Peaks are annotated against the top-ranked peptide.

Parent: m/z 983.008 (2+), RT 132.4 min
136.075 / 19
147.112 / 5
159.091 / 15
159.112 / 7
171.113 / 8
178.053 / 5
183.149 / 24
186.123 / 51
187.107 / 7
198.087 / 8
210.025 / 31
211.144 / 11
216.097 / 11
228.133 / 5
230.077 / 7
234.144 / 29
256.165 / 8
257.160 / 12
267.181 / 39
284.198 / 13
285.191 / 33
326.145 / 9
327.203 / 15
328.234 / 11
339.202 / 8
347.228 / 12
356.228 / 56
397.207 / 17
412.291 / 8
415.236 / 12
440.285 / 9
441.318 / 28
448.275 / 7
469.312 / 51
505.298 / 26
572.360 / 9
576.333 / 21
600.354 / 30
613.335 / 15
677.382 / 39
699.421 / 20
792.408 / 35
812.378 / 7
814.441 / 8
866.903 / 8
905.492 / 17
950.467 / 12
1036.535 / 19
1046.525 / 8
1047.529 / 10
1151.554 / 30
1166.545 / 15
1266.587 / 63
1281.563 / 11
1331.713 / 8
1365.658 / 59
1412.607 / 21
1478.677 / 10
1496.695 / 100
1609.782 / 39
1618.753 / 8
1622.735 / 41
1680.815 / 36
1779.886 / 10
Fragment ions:
147.11  y(1)
234.14  y(2)
347.23  y(3)
448.28  y(4)
505.30  y(5)
576.33  y(6)
677.38  y(7)
792.41  y(8)
905.49  y(9)
1036.54  y(10)
1151.55  y(11)
1266.59  y(12)
1365.66  y(13)
1496.70  y(14)
1609.78  y(15)
1680.82  y(16)
1779.89  y(17)
186.12  b(2)
285.19  b(3)
356.23  b(4)
469.31  b(5)
600.35  b(6)
699.42  b(7)
814.44  b(8)
1478.68  y(14)-H2O
267.18  b(3)-H2O
339.20  b(4)-NH3
328.23  a(4)
441.32  a(5)
572.36  a(6)
171.11  int(VA)
284.20  int(VAI)
412.29  int(KVAI)
415.24  int(VAIM)
What it could be:
* GKVAIMVDDMIDTAGTISK 99%
Mods: none
Elemental formula: C83H145N21O29S2
Theoretical neutral mass: 1963.9958 Da
Measured neutral mass: 1964.001 Da
Residues whose order the peaks leave open: G1-K2

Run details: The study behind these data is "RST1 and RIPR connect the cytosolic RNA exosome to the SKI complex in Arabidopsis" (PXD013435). Sample source (organism): Arabidopsis thaliana. Experimental condition: strain: Col-0; material: flower buds. Peptides were produced with trypsin as the protease. The instrument used was Q Exactive.